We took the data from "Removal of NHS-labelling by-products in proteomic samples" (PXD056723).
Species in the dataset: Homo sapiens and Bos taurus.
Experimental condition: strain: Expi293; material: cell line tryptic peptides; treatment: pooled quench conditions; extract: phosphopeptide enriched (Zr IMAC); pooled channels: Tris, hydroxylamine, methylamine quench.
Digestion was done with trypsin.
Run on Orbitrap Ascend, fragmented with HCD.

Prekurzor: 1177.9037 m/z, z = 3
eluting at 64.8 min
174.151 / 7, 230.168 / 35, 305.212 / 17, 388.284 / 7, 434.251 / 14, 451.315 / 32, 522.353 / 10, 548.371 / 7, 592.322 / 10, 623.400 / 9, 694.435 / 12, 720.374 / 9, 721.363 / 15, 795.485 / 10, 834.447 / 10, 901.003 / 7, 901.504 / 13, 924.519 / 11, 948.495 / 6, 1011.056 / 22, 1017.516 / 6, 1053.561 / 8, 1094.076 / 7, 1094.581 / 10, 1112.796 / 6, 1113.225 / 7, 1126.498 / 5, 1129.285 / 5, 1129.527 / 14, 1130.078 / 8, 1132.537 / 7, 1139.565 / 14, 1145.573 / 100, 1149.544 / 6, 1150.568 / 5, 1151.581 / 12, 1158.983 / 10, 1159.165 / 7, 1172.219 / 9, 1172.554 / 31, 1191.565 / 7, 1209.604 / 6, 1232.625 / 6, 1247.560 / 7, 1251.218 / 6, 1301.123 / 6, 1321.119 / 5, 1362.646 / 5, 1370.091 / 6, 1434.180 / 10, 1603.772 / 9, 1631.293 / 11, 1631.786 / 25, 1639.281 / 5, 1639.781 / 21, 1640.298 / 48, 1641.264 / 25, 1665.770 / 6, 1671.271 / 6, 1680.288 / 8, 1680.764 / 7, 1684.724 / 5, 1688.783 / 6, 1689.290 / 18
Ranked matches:
1) [TMTpro]-EGTEINS[Phospho]DDEQESK[TMTpro]EVEETATAK[TMTpro], 0.98
Mods: a TMTpro tag on the N-terminus, phosphorylation on S7, a TMTpro tag on K14 and a TMTpro tag on K23 | Chemical formula: C125[13C]21H239N30[15N]6O61P | Monoisotopic mass: 3530.6971 Da | Explained intensity: 34% | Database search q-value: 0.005 | Organism: Homo sapiens | Residues whose order the peaks leave open: G2-T3, S7-D8, E10-E12, S13-V16
What each peak is: 305.212 (whole tag); 434.251 (b1+); 451.315 (y1+); 522.353 (y2+); 592.322 (b3+); 623.400 (y3+); 694.435 (y4+); 721.363 (b4+); 795.485 (y5+); 834.447 (b5+); 901.003 (y11++); 901.504 (y11++ isotope); 924.519 (y6+); 948.495 (b6+); 1017.516 (b7-H3PO4+); 1053.561 (y7+); 1094.076 (y14++); 1094.581 (y14++ isotope); 1132.537 (b8-H3PO4+); 1151.581 (y15++); 1172.219 (precursor-NH3+++); 1172.554 (precursor-NH3+++ isotope); 1247.560 (b9-H3PO4+)